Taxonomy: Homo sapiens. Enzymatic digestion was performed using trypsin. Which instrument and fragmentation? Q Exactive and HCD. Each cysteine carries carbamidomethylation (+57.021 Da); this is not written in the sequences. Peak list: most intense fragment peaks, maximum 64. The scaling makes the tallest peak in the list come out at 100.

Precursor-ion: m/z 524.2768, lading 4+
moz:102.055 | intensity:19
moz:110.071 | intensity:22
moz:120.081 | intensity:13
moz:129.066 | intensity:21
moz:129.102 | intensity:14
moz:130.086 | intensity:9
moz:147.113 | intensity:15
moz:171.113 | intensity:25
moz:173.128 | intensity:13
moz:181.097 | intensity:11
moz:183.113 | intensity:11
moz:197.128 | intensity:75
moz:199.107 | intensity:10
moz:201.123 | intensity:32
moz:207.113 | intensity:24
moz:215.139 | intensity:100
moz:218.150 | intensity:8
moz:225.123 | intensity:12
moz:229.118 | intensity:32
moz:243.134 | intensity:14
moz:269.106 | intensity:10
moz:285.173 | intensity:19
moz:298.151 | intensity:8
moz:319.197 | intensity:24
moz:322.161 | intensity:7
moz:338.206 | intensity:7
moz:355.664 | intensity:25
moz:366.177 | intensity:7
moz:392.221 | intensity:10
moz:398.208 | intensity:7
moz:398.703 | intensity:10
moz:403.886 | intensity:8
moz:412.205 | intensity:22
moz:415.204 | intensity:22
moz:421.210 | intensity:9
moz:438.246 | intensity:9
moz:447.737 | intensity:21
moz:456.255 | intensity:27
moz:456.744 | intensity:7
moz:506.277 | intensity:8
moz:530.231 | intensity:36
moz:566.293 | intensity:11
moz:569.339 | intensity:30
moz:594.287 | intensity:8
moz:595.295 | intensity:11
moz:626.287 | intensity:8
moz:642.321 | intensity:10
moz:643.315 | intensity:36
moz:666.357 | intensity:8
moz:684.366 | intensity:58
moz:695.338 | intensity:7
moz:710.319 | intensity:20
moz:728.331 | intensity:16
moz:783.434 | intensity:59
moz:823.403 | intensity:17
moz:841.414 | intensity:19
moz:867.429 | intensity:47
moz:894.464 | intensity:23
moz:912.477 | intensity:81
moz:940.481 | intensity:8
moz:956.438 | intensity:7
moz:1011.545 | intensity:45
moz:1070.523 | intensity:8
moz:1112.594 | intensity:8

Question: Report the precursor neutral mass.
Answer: 2093.078 Da, found by subtracting 1.00728 from the m/z and multiplying the difference by 4.

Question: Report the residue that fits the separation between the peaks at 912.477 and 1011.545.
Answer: Taking the difference yields 99.068, in agreement with valine (V), residue mass 99.068.

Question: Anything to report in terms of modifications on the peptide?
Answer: Modifications to report: none.

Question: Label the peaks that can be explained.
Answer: 215.139 [a2], 912.477 [y8], 783.434 [y7], 684.366 [y6], 867.429 [b8-H2O], 1011.545 [y9], 201.123 [y2-NH3], 229.118 [internal LD], 569.339 [y5], 456.255 [y4], 171.113 [internal PT-CO], 319.197 [y3], 894.464 [y8-H2O], 110.071 [immonium H], 415.204 [internal SRGN], 447.737 [y8-H2O(2+)], 102.055 [a1], 285.173 [y5(2+)], 147.113 [y1], 129.102 [y1-H2O], 243.134 [b2], 225.123 [b2-H2O], 181.097 [internal PT-H2O], 392.221 [y7(2+)], 199.107 [internal PT], 130.086 [y1-NH3], 438.246 [y4-H2O], 666.357 [y6-H2O], 403.886 [y11(3+)], 218.150 [y2], 1112.594 [y10], 506.277 [y9(2+)], 338.206 [b3-H2O], 366.177 [internal DLH], 456.744 [y8(2+)]

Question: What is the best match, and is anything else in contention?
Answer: EILDSRGNPTVEVDLHTAK (0.99)